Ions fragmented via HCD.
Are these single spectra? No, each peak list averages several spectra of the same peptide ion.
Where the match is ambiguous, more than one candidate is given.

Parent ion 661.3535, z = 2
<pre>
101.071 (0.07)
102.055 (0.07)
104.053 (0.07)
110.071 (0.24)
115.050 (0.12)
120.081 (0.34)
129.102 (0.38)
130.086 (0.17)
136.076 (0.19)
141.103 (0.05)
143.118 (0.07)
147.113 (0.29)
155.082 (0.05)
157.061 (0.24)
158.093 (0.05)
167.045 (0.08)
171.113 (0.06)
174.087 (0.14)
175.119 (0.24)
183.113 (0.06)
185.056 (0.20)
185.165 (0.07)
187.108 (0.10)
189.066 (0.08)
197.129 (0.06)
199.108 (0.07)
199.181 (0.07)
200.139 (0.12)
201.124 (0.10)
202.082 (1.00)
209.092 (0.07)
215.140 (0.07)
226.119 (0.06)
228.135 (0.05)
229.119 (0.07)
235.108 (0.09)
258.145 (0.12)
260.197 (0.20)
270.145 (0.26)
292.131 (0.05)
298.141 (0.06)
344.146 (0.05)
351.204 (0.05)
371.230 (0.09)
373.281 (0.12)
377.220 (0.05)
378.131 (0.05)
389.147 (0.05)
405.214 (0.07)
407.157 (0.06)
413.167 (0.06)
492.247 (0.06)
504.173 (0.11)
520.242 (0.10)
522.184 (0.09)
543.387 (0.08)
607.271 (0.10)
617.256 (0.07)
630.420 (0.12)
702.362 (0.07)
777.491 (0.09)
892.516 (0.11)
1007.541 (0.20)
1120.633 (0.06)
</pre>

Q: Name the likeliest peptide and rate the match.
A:
- SNIDDFSGLIIK - 0.99

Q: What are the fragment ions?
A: immonium F = 120.081, y1-H2O+ = 129.102, y1-NH3+ = 130.086, int. GL-CO = 143.118, y1+ = 147.113, int. GL = 171.113, a2+ = 174.087, b2-NH3+ = 185.056, int. NI-CO = 200.139, int. ID-CO = 201.124, b2+ = 202.082, int. NI = 228.135, int. ID = 229.119, int. FS = 235.108, int. SGL = 258.145, y2+ = 260.197, int. FSG = 292.131, b3-NH3+ = 298.141, int. IDD = 344.146, int. SGLI = 371.230, y3+ = 373.281, int. DDF = 378.131, int. FSGL = 405.214, int. DFSG = 407.157, b4-NH3+ = 413.167, y5+ = 543.387, y6+ = 630.420, y7+ = 777.491, y8+ = 892.516, y9+ = 1007.541, y10+ = 1120.633

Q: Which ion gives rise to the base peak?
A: That's b2+ at m/z 202.082, in other words the first 2 residues (SN), charge 1+.